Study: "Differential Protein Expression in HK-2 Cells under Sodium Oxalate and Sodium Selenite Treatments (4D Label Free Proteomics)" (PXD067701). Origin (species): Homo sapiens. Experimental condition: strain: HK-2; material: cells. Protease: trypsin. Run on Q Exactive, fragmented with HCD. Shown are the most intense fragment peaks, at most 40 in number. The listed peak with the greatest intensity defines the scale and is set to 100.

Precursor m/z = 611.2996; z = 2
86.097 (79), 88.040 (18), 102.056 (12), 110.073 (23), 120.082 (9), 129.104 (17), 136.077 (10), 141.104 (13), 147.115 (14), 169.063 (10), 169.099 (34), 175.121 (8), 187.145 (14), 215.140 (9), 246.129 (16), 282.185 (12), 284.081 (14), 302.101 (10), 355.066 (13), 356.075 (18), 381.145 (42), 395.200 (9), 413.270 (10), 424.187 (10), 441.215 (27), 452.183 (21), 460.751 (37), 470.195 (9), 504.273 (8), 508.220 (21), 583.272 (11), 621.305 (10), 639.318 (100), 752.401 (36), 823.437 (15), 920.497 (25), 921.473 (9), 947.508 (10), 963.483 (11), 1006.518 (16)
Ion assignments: 441.215 is y4, 639.318 is y6 +PT, 752.401 is y7 +L, 823.437 is y8 +A, 920.497 is y9 +P, 460.751 is y9++, 302.101 is b3 +EGD, 470.195 is b5 +PA, 583.272 is b6 +L, 621.305 is y6-H2O, 169.063 is b2-H2O, 381.145 is b4-H2O, 452.183 is b5-H2O, 102.056 is a1, 141.104 is PA-CO internal, 169.099 is PA internal, 282.185 is PAL internal, 508.220 is PTHGD internal, 86.097 is imm. L/I, 88.040 is imm. D, 110.073 is imm. H
Rank 1: EGDPALPTHGDL
Reliability: 0.90
Modified residues: none
Chemical formula: C52H80N14O20
Calculated monoisotopic mass: 1220.5673 Da
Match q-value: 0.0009
Protein: G-protein coupled receptor 143 (GPR143, P51810)
Location: 393-404
Observed mass: 1220.585 Da
Specificity: one end was not made by the enzyme
Order not fixed by the main ion series: E1-D3, P7-T8, H9-L12